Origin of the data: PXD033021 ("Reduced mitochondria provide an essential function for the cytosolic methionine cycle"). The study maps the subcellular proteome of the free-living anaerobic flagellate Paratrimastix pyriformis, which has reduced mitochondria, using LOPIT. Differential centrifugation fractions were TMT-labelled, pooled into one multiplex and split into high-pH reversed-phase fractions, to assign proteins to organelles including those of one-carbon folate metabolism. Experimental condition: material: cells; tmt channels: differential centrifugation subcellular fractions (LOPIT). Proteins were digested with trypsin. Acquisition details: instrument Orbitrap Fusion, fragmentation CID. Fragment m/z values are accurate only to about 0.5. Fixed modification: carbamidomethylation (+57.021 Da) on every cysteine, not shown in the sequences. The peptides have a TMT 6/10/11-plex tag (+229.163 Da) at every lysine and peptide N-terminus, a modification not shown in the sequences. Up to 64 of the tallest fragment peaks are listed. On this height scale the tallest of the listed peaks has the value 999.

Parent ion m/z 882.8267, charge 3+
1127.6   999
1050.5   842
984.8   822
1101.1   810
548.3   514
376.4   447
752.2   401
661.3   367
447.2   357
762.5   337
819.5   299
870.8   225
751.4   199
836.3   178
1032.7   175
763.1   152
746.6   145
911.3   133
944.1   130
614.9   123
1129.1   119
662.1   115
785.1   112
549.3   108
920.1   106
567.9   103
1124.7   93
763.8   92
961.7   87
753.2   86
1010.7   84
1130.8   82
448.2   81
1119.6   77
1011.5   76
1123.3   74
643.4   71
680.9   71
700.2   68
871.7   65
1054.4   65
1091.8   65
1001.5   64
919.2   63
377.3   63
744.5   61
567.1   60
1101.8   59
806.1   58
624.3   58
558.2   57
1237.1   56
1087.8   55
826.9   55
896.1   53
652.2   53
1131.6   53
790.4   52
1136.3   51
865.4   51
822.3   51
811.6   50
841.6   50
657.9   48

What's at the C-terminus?
K, lysine.

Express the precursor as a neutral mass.
The calculation (m/z − 1.00728) × 3 returns 2645.458 Da.

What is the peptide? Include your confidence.
YCVVPALTINYIDSFLTAK
P(correct): 99%

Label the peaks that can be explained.
376.4 y1, 377.3 y1 iso1, 447.2 y2, 448.2 y2 iso1, 548.3 y3, 549.3 y3 iso1, 614.9 b9-H2O++, 643.4 y4-H2O, 652.2 b3, 661.3 y4, 662.1 y4 iso1, 680.9 b10++, 751.4 b4, 762.5 b11++, 790.4 y5-H2O, 920.1 b14++, 984.8 b15-H2O++, 1010.7 y7, 1032.7 b7, 1050.5 b16++, 1127.6 y18++, 1136.3 b18++

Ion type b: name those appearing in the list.
b3, b4, b7, b10, b11, b14, b16 and b18.

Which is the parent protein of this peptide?
WASH complex subunit 4 (PAPYR_618, A0ABQ8UUT7), residues 1022 to 1040.

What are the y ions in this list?
y1, y2, y3, y4, y7 and y18.

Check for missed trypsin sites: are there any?
There are none.